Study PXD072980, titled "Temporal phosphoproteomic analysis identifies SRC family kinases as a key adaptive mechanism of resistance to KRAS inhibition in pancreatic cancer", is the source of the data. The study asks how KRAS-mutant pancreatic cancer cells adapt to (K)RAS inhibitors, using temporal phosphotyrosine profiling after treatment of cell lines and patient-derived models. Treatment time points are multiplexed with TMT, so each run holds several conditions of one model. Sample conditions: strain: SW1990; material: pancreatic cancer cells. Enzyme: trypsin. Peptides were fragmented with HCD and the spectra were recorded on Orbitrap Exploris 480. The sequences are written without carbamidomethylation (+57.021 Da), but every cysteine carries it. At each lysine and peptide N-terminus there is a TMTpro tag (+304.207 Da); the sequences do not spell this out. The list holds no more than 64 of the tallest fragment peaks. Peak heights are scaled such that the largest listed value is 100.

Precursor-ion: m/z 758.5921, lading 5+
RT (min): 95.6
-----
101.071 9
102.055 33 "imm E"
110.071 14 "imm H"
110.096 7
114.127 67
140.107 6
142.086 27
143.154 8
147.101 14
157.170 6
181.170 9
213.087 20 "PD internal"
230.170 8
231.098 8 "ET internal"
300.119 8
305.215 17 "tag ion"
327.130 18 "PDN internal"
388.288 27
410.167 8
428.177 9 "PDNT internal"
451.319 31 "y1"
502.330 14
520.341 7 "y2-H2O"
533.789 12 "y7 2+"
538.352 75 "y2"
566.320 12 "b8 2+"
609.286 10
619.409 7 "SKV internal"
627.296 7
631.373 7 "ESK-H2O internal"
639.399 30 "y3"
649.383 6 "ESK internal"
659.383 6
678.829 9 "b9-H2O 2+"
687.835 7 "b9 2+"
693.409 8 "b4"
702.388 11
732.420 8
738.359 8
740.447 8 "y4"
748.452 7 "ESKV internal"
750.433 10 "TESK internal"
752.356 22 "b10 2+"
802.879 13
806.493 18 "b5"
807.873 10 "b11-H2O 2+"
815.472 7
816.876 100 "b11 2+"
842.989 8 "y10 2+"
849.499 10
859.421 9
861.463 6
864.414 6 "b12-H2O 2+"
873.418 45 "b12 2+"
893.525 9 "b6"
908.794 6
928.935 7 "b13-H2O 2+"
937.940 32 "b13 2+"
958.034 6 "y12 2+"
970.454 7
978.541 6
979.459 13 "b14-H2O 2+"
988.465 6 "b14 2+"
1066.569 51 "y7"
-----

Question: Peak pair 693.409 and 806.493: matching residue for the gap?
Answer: The two peaks differ by 113.084; this matches leucine or isoleucine (L/I), residue mass 113.084.

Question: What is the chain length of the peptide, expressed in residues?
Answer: Peptide length = 25 residues.

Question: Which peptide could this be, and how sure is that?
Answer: TTSVISHTY[Phospho]EEIETESKVPDNTTSK, 99%

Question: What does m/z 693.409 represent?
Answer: It is b4 at m/z 693.409: the first 4 residues (TTSV), charge 1+.

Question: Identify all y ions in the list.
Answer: y1, y2, y3, y4, y7, y10 and y12.